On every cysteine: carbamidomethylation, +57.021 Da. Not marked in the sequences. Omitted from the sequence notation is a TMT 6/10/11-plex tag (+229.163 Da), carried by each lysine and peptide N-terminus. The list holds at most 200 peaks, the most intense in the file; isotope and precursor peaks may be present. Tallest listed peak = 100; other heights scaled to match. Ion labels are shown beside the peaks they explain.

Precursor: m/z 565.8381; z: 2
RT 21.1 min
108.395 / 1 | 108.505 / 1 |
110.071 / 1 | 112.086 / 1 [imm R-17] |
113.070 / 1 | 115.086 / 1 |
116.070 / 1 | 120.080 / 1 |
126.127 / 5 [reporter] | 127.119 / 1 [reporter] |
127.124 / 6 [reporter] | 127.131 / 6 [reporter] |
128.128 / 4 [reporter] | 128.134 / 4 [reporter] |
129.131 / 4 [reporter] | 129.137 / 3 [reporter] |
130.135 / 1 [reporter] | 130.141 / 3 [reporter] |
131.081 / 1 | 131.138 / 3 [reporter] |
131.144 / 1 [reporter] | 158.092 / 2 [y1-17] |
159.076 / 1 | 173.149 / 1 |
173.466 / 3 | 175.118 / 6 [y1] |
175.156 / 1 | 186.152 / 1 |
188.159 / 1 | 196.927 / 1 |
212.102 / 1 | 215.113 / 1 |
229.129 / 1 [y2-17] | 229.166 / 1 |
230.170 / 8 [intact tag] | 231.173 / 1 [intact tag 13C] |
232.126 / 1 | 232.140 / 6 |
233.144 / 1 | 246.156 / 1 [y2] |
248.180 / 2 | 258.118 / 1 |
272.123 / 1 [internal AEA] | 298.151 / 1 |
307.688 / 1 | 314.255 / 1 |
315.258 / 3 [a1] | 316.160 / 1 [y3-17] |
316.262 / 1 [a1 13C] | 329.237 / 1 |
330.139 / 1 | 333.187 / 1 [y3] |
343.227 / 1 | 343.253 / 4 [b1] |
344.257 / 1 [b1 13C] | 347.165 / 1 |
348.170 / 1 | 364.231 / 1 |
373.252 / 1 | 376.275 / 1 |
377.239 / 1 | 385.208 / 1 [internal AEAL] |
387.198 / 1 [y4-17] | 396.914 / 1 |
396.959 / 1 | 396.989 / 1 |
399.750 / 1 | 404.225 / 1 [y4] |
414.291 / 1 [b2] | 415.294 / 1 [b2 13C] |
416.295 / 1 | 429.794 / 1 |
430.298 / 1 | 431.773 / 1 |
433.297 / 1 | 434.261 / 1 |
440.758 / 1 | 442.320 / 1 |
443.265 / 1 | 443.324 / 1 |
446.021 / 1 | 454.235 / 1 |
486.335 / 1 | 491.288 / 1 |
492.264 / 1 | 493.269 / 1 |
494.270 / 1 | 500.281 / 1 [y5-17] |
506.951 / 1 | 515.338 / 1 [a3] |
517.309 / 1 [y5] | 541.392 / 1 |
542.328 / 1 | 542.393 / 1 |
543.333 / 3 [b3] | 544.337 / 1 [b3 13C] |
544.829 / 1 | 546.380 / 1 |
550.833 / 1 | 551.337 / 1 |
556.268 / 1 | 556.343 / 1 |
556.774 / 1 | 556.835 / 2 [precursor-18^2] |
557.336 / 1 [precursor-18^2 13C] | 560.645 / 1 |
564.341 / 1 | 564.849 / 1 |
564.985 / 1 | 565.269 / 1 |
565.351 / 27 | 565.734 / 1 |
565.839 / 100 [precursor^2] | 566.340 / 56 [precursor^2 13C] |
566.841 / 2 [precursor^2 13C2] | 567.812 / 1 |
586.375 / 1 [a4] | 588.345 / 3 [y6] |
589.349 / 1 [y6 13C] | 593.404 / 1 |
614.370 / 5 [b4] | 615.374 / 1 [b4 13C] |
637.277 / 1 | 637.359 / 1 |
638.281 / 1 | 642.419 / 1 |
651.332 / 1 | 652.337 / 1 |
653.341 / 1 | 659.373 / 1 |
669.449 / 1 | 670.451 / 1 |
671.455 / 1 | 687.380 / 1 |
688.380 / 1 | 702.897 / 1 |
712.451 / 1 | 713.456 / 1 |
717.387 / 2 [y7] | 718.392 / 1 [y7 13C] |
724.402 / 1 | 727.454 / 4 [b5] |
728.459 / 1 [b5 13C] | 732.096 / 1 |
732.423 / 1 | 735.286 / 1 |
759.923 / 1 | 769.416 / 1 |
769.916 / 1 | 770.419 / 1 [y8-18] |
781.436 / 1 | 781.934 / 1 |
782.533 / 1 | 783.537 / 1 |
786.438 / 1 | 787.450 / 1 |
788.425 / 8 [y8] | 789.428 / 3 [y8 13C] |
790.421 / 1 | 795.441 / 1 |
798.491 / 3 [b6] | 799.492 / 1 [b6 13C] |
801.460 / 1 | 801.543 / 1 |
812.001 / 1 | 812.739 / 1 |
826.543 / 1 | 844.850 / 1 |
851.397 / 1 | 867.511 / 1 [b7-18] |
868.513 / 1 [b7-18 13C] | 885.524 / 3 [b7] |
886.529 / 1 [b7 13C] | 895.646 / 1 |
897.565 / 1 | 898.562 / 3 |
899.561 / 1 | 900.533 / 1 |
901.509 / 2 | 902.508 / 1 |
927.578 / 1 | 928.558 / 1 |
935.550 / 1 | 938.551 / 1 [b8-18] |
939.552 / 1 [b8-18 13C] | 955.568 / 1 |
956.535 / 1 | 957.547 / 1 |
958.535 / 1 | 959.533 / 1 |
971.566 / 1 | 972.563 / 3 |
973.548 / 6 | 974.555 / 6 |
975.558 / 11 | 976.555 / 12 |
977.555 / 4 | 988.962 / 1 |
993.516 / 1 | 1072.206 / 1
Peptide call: IAEALASAR [secure]
Modified residues: only the fixed ones
Theoretical neutral mass: 1129.6658 Da
Precursor mass error: -3.7 ppm
Taxon: Chaetomium thermophilum
Neutral mass: 1129.662 Da
Residues whose order the peaks leave open: none

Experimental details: In terms of species, the sample is from Thermochaetoides thermophila. Sample details: strain: CGMCC 3.17990; material: mycelium; medium: CCM medium; time: 3 days growth; temperature: 30, 50 and 55 °C mixed in one TMT set; fraction: 13. Digested with trypsin. The measurements used Q Exactive Plus as the mass spectrometer and HCD for fragmentation.